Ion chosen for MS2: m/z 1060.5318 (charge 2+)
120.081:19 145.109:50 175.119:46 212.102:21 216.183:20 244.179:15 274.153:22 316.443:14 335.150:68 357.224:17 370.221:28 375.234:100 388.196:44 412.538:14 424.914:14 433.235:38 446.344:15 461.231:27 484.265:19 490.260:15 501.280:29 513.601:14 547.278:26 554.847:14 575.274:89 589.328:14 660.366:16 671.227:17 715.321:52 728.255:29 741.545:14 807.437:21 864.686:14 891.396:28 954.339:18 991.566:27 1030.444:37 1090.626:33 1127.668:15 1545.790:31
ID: [iTRAQ4plex]-VGC[Carbamidomethyl]NPNEDVAIFAVDSLR - firm
Modified residues: an iTRAQ 4-plex tag on the N-terminus and carbamidomethylation on C3
Calculated mass: 2119.0490 Da
Precursor error: +0.0 ppm
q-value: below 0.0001
Order not fixed by the main ion series: G2-C3, P5-D8, A10-I11, S16-L17
Peak labels:
120.081 19 imm F
145.109 50 intact tag
175.119 46 y1
212.102 21 internal NP
216.183 20 a1
244.179 15 b1
274.153 22 unassigned
316.443 14 unassigned
335.150 68 unassigned
357.224 17 y3-H2O
370.221 28 unassigned
375.234 100 y3
388.196 44 unassigned
412.538 14 unassigned
424.914 14 unassigned
433.235 38 a3
446.344 15 unassigned
461.231 27 b3
484.265 19 unassigned
490.260 15 y4
501.280 29 unassigned
513.601 14 unassigned
547.278 26 a4
554.847 14 unassigned
575.274 89 b4
589.328 14 y5
660.366 16 y6
671.227 17 unassigned
715.321 52 unassigned
728.255 29 unassigned
741.545 14 unassigned
807.437 21 y7
864.686 14 unassigned
891.396 28 unassigned
954.339 18 unassigned
991.566 27 y9
1030.444 37 b8
1090.626 33 y10
1127.668 15 unassigned
1545.790 31 y14

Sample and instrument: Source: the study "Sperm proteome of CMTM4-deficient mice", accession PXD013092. Origin (species): Mus musculus. The sample: material: sperm; itraq mix: Cmtm4 knockout and wild type. Enzyme: trypsin. For these measurements the instrument was Q Exactive.